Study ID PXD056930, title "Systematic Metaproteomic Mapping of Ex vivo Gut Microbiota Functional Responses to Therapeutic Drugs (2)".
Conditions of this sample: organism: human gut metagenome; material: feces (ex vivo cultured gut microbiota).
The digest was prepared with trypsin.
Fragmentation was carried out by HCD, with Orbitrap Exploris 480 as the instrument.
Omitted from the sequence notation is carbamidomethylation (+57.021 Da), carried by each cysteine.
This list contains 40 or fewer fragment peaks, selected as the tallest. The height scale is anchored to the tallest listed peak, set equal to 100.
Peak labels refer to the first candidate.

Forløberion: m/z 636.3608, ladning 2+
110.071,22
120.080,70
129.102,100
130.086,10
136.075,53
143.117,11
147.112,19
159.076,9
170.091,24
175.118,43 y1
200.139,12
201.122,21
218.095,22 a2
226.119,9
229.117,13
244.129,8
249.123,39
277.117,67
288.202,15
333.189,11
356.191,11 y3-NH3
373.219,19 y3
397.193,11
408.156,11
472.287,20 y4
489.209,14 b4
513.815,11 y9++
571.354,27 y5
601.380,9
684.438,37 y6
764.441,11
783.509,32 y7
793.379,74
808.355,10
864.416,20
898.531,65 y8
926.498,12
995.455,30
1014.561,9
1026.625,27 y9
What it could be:
* NMKDVLVVPTR (confidence 99%)
Monoisotopic mass: 1270.7067 Da | Matched intensity: 32% | Backbone bonds with an ion: 8 of 10 | Measured neutral mass: 1270.707 Da | Order not shown by the fragments: N1-M2, P9-T10